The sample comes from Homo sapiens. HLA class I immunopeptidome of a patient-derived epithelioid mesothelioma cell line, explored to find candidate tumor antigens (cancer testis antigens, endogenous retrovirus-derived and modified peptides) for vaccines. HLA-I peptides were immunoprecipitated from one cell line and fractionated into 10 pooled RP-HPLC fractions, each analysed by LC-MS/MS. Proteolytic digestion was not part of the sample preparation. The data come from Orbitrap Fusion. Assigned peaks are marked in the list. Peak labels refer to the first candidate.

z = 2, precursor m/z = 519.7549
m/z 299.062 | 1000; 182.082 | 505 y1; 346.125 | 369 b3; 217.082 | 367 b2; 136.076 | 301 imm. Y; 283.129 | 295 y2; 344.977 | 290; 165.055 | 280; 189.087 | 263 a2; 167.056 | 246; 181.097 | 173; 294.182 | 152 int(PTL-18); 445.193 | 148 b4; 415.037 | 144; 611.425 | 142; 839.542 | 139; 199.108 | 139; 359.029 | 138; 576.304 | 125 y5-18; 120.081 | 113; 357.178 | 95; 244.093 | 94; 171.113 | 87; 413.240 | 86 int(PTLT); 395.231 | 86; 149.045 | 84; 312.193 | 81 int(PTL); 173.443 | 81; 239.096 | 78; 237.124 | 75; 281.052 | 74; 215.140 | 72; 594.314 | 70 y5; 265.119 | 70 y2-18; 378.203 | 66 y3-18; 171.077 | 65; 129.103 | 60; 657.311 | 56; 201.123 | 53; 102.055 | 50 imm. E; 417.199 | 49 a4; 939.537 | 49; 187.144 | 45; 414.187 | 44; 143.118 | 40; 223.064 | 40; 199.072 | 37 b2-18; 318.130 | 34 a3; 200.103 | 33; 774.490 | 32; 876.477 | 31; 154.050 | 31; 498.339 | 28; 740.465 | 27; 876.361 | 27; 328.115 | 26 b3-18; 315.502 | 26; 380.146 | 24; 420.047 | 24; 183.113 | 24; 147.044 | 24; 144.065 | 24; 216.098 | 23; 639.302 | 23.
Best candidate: SEEVPTLTY, probability 99%
Elemental formula: C46H71N9O18; Calculated monoisotopic mass: 1037.4917 Da; Mass error: +3.4 ppm; Intensity explained: 41%; Cleavages seen: 5 of 8; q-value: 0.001; Protein's organism: Homo sapiens